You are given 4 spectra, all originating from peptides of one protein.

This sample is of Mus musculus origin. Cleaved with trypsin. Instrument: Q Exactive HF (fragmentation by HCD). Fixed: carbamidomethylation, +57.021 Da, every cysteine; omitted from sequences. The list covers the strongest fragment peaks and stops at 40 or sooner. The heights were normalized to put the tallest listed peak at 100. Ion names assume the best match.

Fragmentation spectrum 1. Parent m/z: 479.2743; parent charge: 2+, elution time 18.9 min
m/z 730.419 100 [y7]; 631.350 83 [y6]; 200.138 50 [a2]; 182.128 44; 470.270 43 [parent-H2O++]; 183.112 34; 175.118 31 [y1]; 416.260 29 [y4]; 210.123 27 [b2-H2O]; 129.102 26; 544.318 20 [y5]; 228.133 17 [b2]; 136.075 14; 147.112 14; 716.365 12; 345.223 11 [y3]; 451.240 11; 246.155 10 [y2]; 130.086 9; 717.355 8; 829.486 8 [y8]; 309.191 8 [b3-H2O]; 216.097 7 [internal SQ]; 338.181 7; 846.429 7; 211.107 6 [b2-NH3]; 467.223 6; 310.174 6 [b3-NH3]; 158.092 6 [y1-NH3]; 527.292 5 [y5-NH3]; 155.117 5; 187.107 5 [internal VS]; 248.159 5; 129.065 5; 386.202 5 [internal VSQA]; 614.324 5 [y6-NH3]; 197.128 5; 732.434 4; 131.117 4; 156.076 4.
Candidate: QVVSQAVAR - 0.99

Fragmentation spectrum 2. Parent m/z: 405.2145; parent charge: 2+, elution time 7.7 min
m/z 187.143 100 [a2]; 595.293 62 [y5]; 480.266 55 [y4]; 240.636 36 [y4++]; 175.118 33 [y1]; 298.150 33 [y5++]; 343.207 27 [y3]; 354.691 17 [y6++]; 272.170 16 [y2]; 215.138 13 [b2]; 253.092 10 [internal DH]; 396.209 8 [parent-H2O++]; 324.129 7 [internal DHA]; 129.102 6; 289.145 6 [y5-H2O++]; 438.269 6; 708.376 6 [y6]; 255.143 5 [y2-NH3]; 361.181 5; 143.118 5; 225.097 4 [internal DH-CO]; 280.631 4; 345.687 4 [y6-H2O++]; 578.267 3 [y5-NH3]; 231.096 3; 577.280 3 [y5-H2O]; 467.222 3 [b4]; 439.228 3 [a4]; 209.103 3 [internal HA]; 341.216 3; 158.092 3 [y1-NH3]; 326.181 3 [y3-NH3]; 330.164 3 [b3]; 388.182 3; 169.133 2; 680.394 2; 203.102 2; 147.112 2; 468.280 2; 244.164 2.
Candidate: TLDHAPR - 0.99

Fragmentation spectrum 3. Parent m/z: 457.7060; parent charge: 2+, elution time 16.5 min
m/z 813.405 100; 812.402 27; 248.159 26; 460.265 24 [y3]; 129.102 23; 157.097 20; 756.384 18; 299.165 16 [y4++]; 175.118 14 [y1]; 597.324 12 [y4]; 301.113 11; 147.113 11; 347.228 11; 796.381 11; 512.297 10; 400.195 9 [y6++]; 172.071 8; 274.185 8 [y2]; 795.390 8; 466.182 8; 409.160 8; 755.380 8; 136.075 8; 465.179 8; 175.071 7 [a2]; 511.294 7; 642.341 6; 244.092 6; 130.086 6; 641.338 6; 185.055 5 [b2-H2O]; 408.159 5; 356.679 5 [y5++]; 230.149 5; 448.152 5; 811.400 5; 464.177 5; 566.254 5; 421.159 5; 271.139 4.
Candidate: DSDHWVR - 0.99

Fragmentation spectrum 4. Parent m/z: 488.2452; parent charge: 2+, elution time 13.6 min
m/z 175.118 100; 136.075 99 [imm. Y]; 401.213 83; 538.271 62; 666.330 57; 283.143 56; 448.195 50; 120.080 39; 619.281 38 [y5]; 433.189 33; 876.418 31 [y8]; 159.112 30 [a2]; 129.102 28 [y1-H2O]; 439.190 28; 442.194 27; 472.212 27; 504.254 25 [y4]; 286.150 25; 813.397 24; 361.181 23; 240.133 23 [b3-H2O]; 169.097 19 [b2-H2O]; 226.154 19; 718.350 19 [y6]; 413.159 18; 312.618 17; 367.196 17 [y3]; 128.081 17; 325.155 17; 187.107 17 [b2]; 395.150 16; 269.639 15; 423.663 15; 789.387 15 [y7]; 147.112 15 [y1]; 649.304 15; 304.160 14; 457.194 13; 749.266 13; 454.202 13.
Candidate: VSAVN(deam)HYGK - 0.99

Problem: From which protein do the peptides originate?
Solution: Titin (Ttn, A2ASS6).